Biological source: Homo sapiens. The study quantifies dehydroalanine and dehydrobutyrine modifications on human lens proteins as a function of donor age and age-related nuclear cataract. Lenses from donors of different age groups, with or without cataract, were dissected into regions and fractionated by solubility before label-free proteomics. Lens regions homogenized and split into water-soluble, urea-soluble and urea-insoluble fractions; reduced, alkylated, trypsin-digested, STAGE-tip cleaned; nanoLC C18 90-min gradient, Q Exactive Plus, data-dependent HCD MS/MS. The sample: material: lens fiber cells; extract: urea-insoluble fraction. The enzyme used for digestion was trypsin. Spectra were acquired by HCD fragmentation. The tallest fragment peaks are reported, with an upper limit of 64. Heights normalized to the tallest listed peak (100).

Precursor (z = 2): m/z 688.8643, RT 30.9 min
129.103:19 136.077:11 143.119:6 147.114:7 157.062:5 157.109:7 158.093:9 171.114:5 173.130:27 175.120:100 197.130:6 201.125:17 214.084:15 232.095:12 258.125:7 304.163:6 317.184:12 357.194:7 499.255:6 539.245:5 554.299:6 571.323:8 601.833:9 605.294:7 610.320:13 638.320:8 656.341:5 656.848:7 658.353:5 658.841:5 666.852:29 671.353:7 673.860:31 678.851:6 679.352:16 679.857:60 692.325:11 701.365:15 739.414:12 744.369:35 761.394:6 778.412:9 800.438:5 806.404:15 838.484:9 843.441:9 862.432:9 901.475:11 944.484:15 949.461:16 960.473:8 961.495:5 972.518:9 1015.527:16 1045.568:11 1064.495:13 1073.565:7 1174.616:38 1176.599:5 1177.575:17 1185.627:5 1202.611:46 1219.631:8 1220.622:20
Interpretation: unidentified
Precursor neutral mass: 1375.714 Da